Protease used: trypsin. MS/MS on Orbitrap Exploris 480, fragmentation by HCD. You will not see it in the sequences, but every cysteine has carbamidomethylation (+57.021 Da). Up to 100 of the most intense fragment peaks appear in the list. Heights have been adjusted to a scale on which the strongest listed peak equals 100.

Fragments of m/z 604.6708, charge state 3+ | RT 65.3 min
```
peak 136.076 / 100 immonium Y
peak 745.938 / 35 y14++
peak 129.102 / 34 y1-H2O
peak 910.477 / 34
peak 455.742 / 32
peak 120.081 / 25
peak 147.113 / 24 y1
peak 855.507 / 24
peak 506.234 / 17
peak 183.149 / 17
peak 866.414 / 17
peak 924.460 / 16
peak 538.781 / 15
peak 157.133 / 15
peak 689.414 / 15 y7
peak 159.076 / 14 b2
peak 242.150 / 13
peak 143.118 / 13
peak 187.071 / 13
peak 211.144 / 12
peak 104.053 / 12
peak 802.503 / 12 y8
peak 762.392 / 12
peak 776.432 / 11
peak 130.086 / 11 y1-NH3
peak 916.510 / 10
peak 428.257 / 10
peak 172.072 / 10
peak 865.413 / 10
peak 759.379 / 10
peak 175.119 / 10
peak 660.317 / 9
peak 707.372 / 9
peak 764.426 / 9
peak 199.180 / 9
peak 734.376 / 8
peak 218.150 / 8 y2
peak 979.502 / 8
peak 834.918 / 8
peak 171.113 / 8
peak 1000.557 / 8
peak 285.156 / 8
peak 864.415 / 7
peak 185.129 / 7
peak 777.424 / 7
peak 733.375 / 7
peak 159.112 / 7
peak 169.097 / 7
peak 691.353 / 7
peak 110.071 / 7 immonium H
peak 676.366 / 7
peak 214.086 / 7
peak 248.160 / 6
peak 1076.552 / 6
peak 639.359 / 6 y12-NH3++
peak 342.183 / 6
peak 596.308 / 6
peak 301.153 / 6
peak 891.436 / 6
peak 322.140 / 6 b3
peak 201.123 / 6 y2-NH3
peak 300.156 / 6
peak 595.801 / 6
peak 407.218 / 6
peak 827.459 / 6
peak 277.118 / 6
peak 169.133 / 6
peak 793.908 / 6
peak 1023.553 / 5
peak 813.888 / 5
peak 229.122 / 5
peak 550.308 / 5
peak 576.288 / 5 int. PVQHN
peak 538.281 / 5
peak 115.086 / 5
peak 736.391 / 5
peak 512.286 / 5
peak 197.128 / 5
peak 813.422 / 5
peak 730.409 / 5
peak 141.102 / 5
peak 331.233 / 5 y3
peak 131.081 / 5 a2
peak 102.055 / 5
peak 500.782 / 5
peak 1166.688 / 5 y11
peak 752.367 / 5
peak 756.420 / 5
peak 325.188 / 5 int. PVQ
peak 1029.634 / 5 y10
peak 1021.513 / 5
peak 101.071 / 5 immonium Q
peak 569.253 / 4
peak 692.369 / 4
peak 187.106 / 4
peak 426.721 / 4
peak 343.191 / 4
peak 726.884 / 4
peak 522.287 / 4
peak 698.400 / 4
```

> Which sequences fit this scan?
1. TGYPVQHNILSATVIAK	0.99
Likely also present: DALPHWELTK/2 at m/z 605.32, with 187.071 (b2), 248.160 (y2), 300.156 (b3), 676.366 (y5), 813.422 (y6), 910.477 (y7)